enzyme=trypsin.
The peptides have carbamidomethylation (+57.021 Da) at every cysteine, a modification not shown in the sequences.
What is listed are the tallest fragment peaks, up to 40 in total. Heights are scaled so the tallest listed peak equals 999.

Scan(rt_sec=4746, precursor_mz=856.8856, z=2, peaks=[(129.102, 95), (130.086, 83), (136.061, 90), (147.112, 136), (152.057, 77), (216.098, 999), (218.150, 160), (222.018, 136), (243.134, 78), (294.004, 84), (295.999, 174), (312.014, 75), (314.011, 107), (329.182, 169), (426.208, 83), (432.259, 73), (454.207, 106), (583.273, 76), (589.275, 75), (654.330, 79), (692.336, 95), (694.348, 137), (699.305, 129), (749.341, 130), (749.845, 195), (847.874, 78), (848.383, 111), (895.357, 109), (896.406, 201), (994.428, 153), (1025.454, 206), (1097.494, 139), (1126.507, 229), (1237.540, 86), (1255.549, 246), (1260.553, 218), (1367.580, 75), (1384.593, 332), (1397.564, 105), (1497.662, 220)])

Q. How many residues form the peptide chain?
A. The peptide has 14 residues.

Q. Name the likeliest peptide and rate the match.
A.
1. SQIEETESDFDREK (99%)

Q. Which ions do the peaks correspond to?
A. 129.102 y_1-18, 130.086 y_1-17, 147.112 y_1, 216.098 b_2, 243.134 internal-IE, 329.182 b_3, 432.259 y_3, 694.348 y_5, 749.341 y_12^2, 749.845 y_12^2 13C, 847.874 p-18^2, 848.383 p-17^2, 896.406 y_7, 1025.454 y_8, 1126.507 y_9, 1237.540 y_10-18, 1255.549 y_10, 1367.580 y_11-17, 1384.593 y_11, 1497.662 y_12
Likely also present: GATSHYDYVCNEVAK, charge 2, m/z 857.38; its peaks: 218.150 y_2, 454.207 b_5, 895.357 b_8, 994.428 b_9, 1097.494 y_9, 1260.553 y_10